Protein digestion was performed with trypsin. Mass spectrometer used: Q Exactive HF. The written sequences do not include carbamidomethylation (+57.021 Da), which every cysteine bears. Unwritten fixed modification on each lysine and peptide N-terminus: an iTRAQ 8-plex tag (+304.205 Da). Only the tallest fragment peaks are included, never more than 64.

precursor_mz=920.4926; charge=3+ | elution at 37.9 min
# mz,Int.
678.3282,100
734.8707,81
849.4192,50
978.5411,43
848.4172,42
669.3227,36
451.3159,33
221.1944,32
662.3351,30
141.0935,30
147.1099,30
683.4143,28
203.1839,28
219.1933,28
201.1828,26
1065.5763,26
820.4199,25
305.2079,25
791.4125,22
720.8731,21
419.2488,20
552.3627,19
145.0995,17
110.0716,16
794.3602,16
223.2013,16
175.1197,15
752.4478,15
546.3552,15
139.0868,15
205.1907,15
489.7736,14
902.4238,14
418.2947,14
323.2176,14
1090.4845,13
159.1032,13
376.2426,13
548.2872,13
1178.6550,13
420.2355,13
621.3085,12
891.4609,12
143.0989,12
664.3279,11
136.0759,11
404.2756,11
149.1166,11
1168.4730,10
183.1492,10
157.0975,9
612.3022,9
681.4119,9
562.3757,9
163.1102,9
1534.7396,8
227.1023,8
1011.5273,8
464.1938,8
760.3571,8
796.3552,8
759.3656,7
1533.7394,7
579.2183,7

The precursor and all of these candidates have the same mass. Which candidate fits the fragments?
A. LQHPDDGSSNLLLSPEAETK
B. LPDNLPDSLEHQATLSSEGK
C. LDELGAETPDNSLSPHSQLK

Option A. The b and y ion matches total 16 for A, 2 for B and 2 for C.

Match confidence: almost certain, 99%
Annotated peaks: 110.0716 imm. H, 227.1023 internal PE, 418.2947 b1, 451.3159 y1, 489.7736 y6++, 546.3552 b2, 552.3627 y2, 612.3022 b9-H2O++, 621.3085 b9++, 669.3227 b10-H2O++, 678.3282 b10++, 681.4119 y3, 683.4143 b3, 734.8707 b11++, 752.4478 y4, 791.4125 b12++, 891.4609 b14++, 978.5411 y6, 1065.5763 y7, 1178.6550 y8